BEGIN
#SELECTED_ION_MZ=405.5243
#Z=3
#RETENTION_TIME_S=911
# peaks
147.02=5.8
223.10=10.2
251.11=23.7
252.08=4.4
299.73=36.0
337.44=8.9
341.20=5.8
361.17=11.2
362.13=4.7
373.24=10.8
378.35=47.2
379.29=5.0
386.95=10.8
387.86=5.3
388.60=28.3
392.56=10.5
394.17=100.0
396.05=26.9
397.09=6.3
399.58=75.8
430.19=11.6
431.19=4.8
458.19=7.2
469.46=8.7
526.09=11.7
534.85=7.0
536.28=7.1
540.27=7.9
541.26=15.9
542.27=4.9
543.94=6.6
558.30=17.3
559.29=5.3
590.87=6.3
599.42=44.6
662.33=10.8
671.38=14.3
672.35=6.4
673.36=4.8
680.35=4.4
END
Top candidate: QGNNQHEM[+15.9949]LK, very likely
Mods: oxidation on M8; Molecular formula: C48H79N17O18S; Calculated mass: 1213.5510 Da; Share of listed intensity explained: 19%; Bonds covered: 5 of 9; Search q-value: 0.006; Protein: YtkA-like domain-containing protein (HNR31_001013, A0A7V9Z5B5); Protein positions: 77-86; Protein's organism: Thermaerobacillus caldiproteolyticus; Precursor neutral mass: 1213.551 Da
Fragment ions:
147.02 y1
337.44 y5^2
399.58 prec-H2O^3
458.19 y7^2
469.46 b8-H2O^2
536.28 y4
543.94 y9^2

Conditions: The sample under study is from Thermaerobacillus caldiproteolyticus. Experimental condition: strain: 1A02591; material: culture supernatant (secretome); medium: casein medium (0.3% casein, 0.2% yeast extract, artificial seawater, pH 7.5); time: 12 h growth at 55°C; extract: TCA/acetone precipitated proteins, trypsin digest; genome: JAEILW000000000. The protein sample was treated with trypsin for digestion. The instrument was LTQ Orbitrap Elite, and the fragmentation method was CID. Fragments were measured at unit resolution, so match them within 0.5 m/z.